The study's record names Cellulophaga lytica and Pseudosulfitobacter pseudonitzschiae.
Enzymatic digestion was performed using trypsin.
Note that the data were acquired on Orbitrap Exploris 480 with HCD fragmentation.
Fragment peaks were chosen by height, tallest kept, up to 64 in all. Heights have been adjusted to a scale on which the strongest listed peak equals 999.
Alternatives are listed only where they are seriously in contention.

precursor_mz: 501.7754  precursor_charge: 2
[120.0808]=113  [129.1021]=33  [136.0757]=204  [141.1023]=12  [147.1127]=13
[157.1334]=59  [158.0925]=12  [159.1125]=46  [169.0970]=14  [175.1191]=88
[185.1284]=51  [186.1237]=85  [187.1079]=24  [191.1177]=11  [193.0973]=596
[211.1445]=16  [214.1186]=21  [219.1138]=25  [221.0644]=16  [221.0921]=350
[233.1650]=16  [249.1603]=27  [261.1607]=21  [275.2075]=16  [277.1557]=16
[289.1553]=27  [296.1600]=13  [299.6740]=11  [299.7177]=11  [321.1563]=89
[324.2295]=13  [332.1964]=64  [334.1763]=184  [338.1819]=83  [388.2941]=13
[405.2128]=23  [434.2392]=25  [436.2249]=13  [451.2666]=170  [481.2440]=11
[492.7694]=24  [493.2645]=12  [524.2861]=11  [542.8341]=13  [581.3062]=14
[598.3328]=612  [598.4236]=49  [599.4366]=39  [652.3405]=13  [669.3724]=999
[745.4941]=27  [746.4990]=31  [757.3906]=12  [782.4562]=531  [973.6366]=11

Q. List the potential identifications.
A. {"GYLAFIYR": 0.99}

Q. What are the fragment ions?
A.
669.3724: y5
598.3328: y4
193.0973: a2
782.4562: y6
221.0921: b2
136.0757: Imm-Y
334.1763: b3
451.2666: y3
120.0808: Imm-F
321.1563: y2-NH3
175.1191: y1
338.1819: y2
332.1964: int. LAF
157.1334: int. LA-CO
185.1284: int. LA
249.1603: int. YL-CO
434.2392: y3-NH3
219.1138: int. AF
492.7694: p-H2O 2+
405.2128: b4
261.1607: int. FI
277.1557: int. YL
233.1650: int. FI-CO
581.3062: y4-NH3
652.3405: y5-NH3
158.0925: y1-NH3
493.2645: p-NH3 2+
299.6740: y4 2+
191.1177: int. AF-CO